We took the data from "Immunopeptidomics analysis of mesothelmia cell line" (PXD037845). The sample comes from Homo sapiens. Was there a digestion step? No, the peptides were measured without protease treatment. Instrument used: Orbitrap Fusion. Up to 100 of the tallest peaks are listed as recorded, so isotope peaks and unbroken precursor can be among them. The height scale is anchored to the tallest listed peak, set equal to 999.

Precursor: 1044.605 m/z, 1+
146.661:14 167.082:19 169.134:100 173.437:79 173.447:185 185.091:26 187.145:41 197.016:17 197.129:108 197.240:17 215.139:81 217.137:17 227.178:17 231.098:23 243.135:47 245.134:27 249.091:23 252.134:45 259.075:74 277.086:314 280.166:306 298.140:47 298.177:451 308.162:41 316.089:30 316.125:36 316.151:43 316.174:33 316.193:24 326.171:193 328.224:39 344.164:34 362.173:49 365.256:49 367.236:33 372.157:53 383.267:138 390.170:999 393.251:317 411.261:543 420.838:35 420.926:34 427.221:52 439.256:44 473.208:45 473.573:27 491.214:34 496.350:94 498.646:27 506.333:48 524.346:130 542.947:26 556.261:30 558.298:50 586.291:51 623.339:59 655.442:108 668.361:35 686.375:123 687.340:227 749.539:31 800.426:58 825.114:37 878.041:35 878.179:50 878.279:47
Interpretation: M(+15.99)EIPVTLII (very strong, 99%)
Formula: C48H85N9O14S
Share of listed intensity explained: 58%
Backbone bonds with an ion: 5 of 8
From protein: Homocysteine-responsive endoplasmic reticulum-resident ubiquitin-like domain member 2 protein (HERPUD2, Q9BSE4)
Protein's organism: Homo sapiens
Neutral mass: 1043.598 Da
Order taken from the database: M1-E2, P4-V5
Marked peaks: y2-H2O 227.178; a2 249.091; b2 277.086; PVT-H2O internal 280.166; PVT internal 298.177; b3-CH4SO 326.171; TLI internal 328.224; a3 362.173; b3 390.170; IPVT internal 411.261; EIPV internal 439.256; PVTLI internal 524.346; a5 558.298; b5 586.291; b6-CH4SO 623.339; y6 655.442; b6 687.340; b7 800.426